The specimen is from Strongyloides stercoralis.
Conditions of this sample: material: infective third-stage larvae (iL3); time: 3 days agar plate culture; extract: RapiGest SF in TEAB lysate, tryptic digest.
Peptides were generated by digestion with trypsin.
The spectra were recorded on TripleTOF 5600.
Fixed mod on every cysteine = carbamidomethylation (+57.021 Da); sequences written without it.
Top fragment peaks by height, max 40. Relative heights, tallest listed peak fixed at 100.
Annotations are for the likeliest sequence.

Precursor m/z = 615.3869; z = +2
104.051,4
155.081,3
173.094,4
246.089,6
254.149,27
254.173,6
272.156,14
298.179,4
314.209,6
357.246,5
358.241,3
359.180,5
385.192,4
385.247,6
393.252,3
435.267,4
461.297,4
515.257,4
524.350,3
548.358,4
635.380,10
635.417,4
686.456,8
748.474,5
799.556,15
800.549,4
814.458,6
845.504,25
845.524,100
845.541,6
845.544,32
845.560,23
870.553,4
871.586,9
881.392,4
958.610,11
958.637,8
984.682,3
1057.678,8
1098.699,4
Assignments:
| m/z | ion |
|---|---|
| 435.267 | y3 |
| 548.358 | y4 |
| 635.380 | y5 |
| 748.474 | y6 |
| 845.524 | y7 |
| 958.610 | y8 |
| 1057.678 | y9 |
| 173.094 | b2 |
| 272.156 | b3 |
| 385.247 | b4 |
| 155.081 | b2-18 |
| 254.149 | b3-18 |
| 298.179 | int. PIS |
| 314.209 | int. TVL |
Rank 1: ATVLPISIIFR - 0.99
PTMs: none
Molecular formula: C59H100N14O14
Calculated mass: 1228.7543 Da
Bonds covered: 7 of 10
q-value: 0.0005
Precursor neutral mass: 1228.759 Da